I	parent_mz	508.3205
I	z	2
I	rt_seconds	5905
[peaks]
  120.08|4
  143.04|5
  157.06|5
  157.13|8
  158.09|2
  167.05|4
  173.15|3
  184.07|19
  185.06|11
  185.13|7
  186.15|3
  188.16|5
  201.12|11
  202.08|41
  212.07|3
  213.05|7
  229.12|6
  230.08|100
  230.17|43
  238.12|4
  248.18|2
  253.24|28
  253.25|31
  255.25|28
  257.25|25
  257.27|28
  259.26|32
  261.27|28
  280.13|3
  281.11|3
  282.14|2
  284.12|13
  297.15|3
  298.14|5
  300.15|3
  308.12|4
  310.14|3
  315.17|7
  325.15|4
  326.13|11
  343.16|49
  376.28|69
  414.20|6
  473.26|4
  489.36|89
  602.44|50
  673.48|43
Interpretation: NDLAILK(+229.16)
Certainty: 90%
Mods: a TMT 6/10/11-plex tag on K7
Formula: C43[13C]4H83N10[15N]O13
Precursor mass error: -1.2 ppm
Backbone bonds with an ion: 5 of 6
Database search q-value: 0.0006
Ion assignments: 230.08 -> b2, 489.36 -> y2, 376.28 -> y1, 602.44 -> y3, 343.16 -> b3, 230.17 -> whole tag, 673.48 -> y4, 202.08 -> a2, 201.12 -> internal DL-CO, 326.13 -> b3-NH3, 157.13 -> internal LA-CO, 315.17 -> a3, 213.05 -> b2-NH3, 185.13 -> internal LA, 229.12 -> internal DL, 414.20 -> b4, 325.15 -> b3-H2O, 212.07 -> b2-H2O, 300.15 -> internal DLA

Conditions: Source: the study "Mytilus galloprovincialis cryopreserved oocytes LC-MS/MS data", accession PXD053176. Sample from Mytilus galloprovincialis. Conditions of this sample: material: oocytes; multiplexed conditions: seawater control, DMSO 1.5 M, ethylene glycol 1.5 M, each cryoprotectant with flash freezing or monitored slow freezing; fraction: 3. The digest was prepared with trypsin. Note that the instrument was LTQ Orbitrap Elite.